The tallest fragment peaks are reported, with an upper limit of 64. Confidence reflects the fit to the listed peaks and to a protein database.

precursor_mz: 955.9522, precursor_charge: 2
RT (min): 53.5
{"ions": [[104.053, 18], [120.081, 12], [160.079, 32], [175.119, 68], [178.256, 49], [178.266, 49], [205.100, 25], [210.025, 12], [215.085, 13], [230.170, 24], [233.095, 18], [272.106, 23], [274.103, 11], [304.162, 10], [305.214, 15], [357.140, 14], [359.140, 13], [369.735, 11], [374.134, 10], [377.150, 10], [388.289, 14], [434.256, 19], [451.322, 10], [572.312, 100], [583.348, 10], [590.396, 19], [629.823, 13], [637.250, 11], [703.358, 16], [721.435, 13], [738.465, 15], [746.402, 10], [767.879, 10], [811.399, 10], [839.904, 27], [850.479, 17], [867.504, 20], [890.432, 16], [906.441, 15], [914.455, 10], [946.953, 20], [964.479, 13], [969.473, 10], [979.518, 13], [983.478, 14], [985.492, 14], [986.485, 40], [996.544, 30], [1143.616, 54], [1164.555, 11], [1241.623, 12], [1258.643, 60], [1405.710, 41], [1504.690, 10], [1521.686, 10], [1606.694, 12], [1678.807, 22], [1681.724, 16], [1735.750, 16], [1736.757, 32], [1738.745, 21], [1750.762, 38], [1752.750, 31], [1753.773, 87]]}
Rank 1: MTGSEFDFEEMK(+304.21)R
Reliability: 99%
PTMs: a TMTpro tag on K12 | Monoisotopic mass: 1909.8875 Da | Bonds covered: 11 of 12 | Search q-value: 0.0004 | Observed mass: 1909.890 Da
Peak labels: 175.119: y1, 738.465: y3, 867.504: y4, 996.544: y5, 1143.616: y6, 572.312: y6 2+, 1258.643: y7, 629.823: y7 2+, 1405.710: y8, 703.358: y8 2+, 767.879: y9 2+, 811.399: y10 2+, 1678.807: y11, 839.904: y11 2+, 890.432: y12 2+, 233.095: b2, 377.150: b4, 590.396: y2-NH3, 721.435: y3-NH3, 850.479: y4-NH3, 979.518: y5-NH3, 1241.623: y7-NH3, 215.085: b2-H2O, 272.106: b3-H2O, 359.140: b4-H2O, 205.100: a2, 946.953: precursor-H2O 2+, 274.103: int. GSE, 104.053: imm(M), 120.081: imm(F), 305.214: intact tag

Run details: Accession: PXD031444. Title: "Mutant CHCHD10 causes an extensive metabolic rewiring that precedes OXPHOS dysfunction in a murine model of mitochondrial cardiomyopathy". The material is from Mus musculus. The peptides result from digestion with trypsin. Note that the data were acquired on Orbitrap Fusion Lumos with HCD fragmentation.